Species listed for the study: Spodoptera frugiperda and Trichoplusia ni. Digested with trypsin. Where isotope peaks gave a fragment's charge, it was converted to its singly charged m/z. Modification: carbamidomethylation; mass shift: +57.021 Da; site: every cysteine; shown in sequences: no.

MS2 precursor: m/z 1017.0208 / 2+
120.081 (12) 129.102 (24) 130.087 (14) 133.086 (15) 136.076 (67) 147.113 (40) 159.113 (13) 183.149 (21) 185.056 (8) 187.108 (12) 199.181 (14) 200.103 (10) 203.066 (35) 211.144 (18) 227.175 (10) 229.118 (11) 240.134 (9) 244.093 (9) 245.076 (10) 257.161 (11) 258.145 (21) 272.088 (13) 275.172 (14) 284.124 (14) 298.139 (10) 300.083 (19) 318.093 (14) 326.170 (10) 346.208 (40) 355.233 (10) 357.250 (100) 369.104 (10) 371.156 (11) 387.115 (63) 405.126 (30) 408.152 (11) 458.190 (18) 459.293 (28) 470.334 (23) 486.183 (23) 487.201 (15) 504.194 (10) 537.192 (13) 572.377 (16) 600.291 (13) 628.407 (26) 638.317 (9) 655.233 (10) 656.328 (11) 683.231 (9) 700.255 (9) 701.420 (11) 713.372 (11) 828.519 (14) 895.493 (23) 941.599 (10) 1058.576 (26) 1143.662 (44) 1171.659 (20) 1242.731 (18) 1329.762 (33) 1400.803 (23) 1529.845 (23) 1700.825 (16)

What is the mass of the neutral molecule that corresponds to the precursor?
A neutral mass of 2032.027 Da follows from (m/z − 1.00728) × 2.

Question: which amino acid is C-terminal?
Lysine, i.e. K.

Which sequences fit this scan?
- DSDSVEASVSDITVSALPIK (high, 99%)

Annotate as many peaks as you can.
357.250 (y3), 387.115 (b4-H2O), 1143.662 (y11), 147.113 (y1), 203.066 (b2), 1329.762 (y13), 405.126 (b4), 628.407 (y6), 129.102 (y1-H2O), 1400.803 (y14), 486.183 (b5-H2O), 470.334 (y4), 1529.845 (y15), 258.145 (internal ASV), 183.149 (internal LP-CO), 300.083 (b3-H2O), 1242.731 (y12), 211.144 (internal LP), 130.087 (y1-NH3), 828.519 (y8), 318.093 (b3), 159.113 (internal SV-CO), 187.108 (internal SV), 229.118 (internal VE), 941.599 (y9), 504.194 (b5), 240.134 (internal ASV-H2O), 185.056 (b2-H2O)

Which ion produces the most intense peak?
You are looking at y3 at m/z 357.250, which corresponds to the last 3 residues (PIK), charge 1+.

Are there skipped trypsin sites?
No missed cleavages.